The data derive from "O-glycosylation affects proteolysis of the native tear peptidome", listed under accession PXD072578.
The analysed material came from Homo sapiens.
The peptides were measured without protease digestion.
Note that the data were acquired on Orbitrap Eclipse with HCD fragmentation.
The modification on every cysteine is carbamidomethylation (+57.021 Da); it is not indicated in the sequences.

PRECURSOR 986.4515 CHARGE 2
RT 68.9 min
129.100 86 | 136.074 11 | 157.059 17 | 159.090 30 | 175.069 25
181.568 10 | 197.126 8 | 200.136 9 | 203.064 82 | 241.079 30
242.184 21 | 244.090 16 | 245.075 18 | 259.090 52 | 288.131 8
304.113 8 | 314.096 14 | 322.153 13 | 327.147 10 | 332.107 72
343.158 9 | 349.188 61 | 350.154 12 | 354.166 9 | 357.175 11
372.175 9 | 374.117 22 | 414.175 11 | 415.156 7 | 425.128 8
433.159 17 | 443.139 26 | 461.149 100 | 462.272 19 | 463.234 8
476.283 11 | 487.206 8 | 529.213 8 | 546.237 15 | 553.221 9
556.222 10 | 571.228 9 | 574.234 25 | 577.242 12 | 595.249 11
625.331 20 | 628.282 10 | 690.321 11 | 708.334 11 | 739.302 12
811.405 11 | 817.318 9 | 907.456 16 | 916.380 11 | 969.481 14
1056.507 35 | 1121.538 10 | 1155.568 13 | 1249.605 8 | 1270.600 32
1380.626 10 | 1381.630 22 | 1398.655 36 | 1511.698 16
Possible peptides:
#1 SDEEIQDVSGTWYLKAM | 0.99
Chemical formula: C86H130N20O31S
Calculated mass: 1970.8932 Da
Precursor mass error: -2.4 ppm
Bond coverage: 12 of 16
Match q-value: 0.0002
Observed mass: 1970.888 Da
Order taken from the database: S1-D2, G10-T11, K15-M17
Explained peaks: 136.074 Imm-Y | 159.090 Imm-W | 175.069 a2 | 200.136 int(KA) | 203.064 b2 | 241.079 int(EE-H2O) | 242.184 int(LK) | 244.090 int(QD) | 245.075 int(DE) | 259.090 int(EE) | 288.131 int(TW) | 304.113 a3 | 314.096 b3-H2O | 332.107 b3 | 343.158 int(QDV) | 349.188 y3 | 357.175 int(IQD) | 372.175 int(EEI) | 374.117 int(DEE) | 443.139 b4-H2O | 461.149 b4 | 462.272 y4 | 476.283 int(YLKA) | 546.237 a5 | 556.222 b5-H2O | 574.234 b5 | 625.331 y5 | 811.405 y6 | 817.318 b7 | 916.380 b8 | 969.481 y8 | 1056.507 y9 | 1155.568 y10 | 1270.600 y11 | 1380.626 y12-H2O | 1381.630 y12-NH3 | 1398.655 y12